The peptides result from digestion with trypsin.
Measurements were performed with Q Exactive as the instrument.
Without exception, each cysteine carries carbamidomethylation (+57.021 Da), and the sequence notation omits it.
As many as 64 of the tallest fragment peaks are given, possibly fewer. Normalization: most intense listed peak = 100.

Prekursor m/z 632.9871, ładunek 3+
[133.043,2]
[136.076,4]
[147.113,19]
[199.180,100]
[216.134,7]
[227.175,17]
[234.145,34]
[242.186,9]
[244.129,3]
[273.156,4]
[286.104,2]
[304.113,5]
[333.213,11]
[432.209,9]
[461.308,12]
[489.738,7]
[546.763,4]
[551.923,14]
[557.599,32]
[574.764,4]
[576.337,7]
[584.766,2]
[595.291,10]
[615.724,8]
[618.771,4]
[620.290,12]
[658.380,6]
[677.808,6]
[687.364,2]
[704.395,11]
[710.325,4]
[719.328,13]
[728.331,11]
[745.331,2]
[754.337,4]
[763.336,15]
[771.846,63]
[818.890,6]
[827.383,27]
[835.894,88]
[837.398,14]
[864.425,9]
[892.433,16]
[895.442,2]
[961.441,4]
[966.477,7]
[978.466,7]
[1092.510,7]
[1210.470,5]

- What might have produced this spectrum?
  * IIKSTDFNNCQDKVSK [very high, 99%]

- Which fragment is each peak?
  a2 (199.180) | y14++ (835.894) | y13++ (771.846) | y2 (234.145) | y14+++ (557.599) | y14-NH3++ (827.383) | y1 (147.113) | b2 (227.175) | y15++ (892.433) | y13-NH3++ (763.336) | y12-H2O++ (719.328) | y10++ (620.290) | y4 (461.308) | y12++ (728.331) | y3 (333.213) | y6 (704.395) | y15+++ (595.291) | internal IK (242.186) | internal KSTD (432.209) | y7 (864.425) | y2-H2O (216.134) | y9 (1092.510) | y8++ (489.738) | y8 (978.466) | y5 (576.337) | b6 (658.380) | y11++ (677.808) | internal STD (304.113) | y9++ (546.763) | y8-NH3 (961.441) | internal DK (244.129) | imm. C(cam) (133.043) | internal STD-H2O (286.104) | y6-NH3 (687.364)